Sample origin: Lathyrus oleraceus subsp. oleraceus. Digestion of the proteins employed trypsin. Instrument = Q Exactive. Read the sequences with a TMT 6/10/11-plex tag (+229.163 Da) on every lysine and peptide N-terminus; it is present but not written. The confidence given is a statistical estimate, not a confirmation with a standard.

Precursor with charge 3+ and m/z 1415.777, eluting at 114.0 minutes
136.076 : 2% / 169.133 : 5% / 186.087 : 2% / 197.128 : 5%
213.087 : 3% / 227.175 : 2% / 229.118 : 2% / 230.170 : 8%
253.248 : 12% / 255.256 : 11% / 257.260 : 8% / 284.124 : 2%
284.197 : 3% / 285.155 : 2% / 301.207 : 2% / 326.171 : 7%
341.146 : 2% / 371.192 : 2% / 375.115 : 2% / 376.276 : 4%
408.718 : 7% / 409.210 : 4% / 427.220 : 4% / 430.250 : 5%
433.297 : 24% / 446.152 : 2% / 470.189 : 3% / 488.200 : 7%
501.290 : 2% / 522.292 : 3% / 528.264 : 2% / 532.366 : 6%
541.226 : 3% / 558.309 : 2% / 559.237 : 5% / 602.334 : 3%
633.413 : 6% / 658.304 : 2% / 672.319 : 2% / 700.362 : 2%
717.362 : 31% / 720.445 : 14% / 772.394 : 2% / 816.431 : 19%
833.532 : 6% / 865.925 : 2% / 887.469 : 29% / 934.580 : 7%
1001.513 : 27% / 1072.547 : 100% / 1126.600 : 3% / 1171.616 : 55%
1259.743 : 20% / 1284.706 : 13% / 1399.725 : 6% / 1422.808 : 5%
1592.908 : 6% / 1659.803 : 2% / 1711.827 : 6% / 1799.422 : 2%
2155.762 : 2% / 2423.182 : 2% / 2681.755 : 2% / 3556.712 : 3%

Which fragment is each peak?
* 376.276 = y1+ +K
* 433.297 = y2+ +G
* 532.366 = y3+ +V
* 633.413 = y4+ +T
* 720.445 = y5+ +S
* 833.532 = y6+ +I
* 934.580 = y7+ +T
* 1259.743 = y10+ +PVE
* 1422.808 = y11+ +Y
* 1592.908 = y13+ +GL
* 301.207 = b1+ +A
* 430.250 = b2+ +E
* 501.290 = b3+ +A
* 602.334 = b4+ +T
* 717.362 = b5+ +D
* 816.431 = b6+ +V
* 887.469 = b7+ +A
* 1001.513 = b8+ +N
* 1072.547 = b9+ +A
* 1171.616 = b10+ +V
* 1284.706 = b11+ +L
* 1399.725 = b12+ +D
* 1711.827 = b16-H2O+
* 169.133 = internal PV-CO
* 186.087 = internal AN
* 197.128 = internal PV
* 227.175 = internal IL
* 229.118 = internal LD
* 284.197 = internal AVL
* 285.155 = internal VAN
* 326.171 = internal PVE
* 371.192 = internal LGAE
* 375.115 = internal DGSD
* 427.220 = internal PVET
* 136.076 = imm. Y
* 230.170 = whole tag

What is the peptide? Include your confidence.
AEATDVANAVLDGSDAILLGAETLIGLYPVETISTVGK - 99%

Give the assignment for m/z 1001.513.
The m/z 1001.513 peak is b8+, meaning the first 8 residues (AEATDVAN), charge 1+.

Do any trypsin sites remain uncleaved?
None present.